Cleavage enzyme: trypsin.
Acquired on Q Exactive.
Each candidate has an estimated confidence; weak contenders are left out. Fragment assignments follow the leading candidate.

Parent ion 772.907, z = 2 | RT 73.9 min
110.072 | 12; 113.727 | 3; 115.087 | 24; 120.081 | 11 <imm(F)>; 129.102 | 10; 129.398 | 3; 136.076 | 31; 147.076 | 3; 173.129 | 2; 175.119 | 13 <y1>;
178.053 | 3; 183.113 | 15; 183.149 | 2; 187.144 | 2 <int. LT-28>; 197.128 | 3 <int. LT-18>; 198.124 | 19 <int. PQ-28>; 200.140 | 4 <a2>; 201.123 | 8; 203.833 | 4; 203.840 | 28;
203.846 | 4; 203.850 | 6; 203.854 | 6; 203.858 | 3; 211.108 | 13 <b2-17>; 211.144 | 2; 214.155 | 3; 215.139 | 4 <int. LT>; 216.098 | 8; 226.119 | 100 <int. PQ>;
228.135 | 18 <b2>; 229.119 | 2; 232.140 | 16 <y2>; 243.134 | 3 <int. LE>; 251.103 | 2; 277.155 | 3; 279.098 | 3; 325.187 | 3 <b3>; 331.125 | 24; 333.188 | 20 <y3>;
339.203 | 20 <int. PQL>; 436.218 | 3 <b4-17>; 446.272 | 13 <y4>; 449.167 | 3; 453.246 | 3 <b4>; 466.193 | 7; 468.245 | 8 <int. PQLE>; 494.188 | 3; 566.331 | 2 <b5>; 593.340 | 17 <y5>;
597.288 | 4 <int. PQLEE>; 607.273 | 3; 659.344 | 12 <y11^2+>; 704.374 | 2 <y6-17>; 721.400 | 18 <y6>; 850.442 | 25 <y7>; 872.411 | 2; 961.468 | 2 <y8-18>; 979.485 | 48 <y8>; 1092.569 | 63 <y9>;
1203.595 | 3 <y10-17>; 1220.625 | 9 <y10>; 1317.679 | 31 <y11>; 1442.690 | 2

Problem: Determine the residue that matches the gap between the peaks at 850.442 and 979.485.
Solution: That is a gap of 129.043, so it matches glutamate (E) (residue mass 129.043).

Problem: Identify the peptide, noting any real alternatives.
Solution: LNPQLEEQFLTGR, probability 99%

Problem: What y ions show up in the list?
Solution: y1, y2, y3, y4, y5, y6, y7, y8, y9, y10 and y11.